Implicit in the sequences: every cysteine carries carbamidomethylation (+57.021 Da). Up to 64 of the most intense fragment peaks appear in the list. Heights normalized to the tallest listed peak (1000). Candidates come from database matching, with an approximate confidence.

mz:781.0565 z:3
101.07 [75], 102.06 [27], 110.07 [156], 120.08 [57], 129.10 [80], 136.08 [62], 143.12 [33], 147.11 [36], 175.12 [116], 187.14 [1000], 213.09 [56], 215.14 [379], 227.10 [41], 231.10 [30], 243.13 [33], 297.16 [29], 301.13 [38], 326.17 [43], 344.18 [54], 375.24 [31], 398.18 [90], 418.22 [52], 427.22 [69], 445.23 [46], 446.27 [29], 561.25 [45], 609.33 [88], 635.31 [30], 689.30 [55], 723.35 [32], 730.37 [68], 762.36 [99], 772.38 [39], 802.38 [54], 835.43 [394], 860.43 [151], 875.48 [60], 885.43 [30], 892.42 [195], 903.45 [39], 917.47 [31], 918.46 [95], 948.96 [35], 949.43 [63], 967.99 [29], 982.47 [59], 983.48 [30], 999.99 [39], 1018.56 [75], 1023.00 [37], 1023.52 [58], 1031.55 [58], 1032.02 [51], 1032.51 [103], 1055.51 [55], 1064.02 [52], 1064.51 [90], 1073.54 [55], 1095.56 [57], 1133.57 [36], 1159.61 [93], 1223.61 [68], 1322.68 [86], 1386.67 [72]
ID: TLETLPYHYQLM(ox)PEYASLR (high, 99%)
Modifications: oxidation on M12; Chemical formula: C107H161N25O32S; Error: +0.7 ppm; Cleavages seen: 15 of 18; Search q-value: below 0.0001; From protein: Plasmalemma vesicle-associated protein (Plvap, Q91VC4); Protein's organism: Mus musculus; Order taken from the database: T1-L2, P6-Y7, S17-L18
Matched peaks:
101.07 [75] [Imm-Q], 102.06 [27] [Imm-E], 110.07 [156] [Imm-H], 120.08 [57] [?], 129.10 [80] [?], 136.08 [62] [Imm-Y], 143.12 [33] [?], 147.11 [36] [?], 175.12 [116] [y1], 187.14 [1000] [a2], 213.09 [56] [int ET-H2O], 215.14 [379] [b2], 227.10 [41] [int PE], 231.10 [30] [int ET], 243.13 [33] [int LE], 297.16 [29] [?], 301.13 [38] [int YH], 326.17 [43] [b3-H2O], 344.18 [54] [b3], 375.24 [31] [y3], 398.18 [90] [int PYH], 418.22 [52] [y7 2+], 427.22 [69] [b4-H2O], 445.23 [46] [b4], 446.27 [29] [y4], 561.25 [45] [int PYHY], 609.33 [88] [y5], 635.31 [30] [?], 689.30 [55] [?], 723.35 [32] [?], 730.37 [68] [y12-CH4SO 2+], 762.36 [99] [y12 2+], 772.38 [39] [?], 802.38 [54] [b13 2+], 835.43 [394] [y7], 860.43 [151] [y14-CH4SO 2+], 875.48 [60] [?], 885.43 [30] [?], 892.42 [195] [y14 2+], 903.45 [39] [?], 917.47 [31] [?], 918.46 [95] [y8-CH4SO], 948.96 [35] [y15 2+], 949.43 [63] [?], 967.99 [29] [?], 982.47 [59] [y8], 983.48 [30] [?], 999.99 [39] [?], 1018.56 [75] [?], 1023.00 [37] [?], 1023.52 [58] [?], 1031.55 [58] [y9-CH4SO], 1032.02 [51] [y17-CH4SO 2+], 1032.51 [103] [y17-CH4SO 2+ isotope], 1055.51 [55] [y17-NH3 2+], 1064.02 [52] [y17 2+], 1064.51 [90] [y17 2+ isotope], 1073.54 [55] [?], 1095.56 [57] [y9], 1133.57 [36] [?], 1159.61 [93] [y10-CH4SO], 1223.61 [68] [y10], 1322.68 [86] [y11-CH4SO], 1386.67 [72] [y11]

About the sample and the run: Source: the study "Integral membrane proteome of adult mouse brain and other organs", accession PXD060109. Species sampled: Mus musculus. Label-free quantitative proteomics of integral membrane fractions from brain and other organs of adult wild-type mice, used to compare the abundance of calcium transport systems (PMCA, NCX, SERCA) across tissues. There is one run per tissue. Conditions of this sample: genotype: wild type; material: spleen; extract: integral membrane fraction (carbonate-extracted); time: adult. Proteins were cut into peptides with trypsin.